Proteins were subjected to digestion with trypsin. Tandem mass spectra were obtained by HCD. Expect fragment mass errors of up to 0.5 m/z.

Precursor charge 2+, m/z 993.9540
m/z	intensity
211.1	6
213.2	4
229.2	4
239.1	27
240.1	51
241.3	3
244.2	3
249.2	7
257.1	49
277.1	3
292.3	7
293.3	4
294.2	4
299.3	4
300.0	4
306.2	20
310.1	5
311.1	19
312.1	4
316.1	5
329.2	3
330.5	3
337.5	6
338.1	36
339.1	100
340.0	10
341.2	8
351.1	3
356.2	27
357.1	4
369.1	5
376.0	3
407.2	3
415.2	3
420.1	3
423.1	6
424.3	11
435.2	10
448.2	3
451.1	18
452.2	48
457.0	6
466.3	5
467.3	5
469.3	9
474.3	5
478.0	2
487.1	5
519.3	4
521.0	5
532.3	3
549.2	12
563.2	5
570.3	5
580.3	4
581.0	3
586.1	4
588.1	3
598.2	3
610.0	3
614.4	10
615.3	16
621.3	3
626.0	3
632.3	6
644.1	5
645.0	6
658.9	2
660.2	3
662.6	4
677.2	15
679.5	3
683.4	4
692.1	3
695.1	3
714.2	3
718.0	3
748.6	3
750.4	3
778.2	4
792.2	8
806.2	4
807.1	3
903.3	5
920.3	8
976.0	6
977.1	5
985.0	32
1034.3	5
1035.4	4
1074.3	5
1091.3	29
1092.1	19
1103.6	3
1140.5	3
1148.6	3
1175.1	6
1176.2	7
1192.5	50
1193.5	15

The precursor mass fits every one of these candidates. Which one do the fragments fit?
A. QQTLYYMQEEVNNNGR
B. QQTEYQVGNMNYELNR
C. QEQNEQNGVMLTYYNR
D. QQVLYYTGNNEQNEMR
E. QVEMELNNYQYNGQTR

Best fit: D
Per candidate, the matched b and y ions number 3 for A, 4 for B, 3 for C, 13 for D and 2 for E.

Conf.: high, 99%
Explained peaks: a2 (229.2) | b2-H2O (239.1) | b2-NH3 (240.1) | b2 (257.1) | y2 (306.2) | b3-H2O (338.1) | b3-NH3 (339.1) | b3 (356.2) | b3 isotope (357.1) | y3 (435.2) | b4-H2O (451.1) | b4-NH3 (452.2) | b4 (469.3) | y4 (549.2) | b5-H2O (614.4) | b5-NH3 (615.3) | b5 (632.3) | y5 (677.2) | y7-NH3 (903.3) | y7 (920.3) | prec-H2O++ (985.0) | y9 (1091.3) | y10 (1192.5) | y10 isotope (1193.5)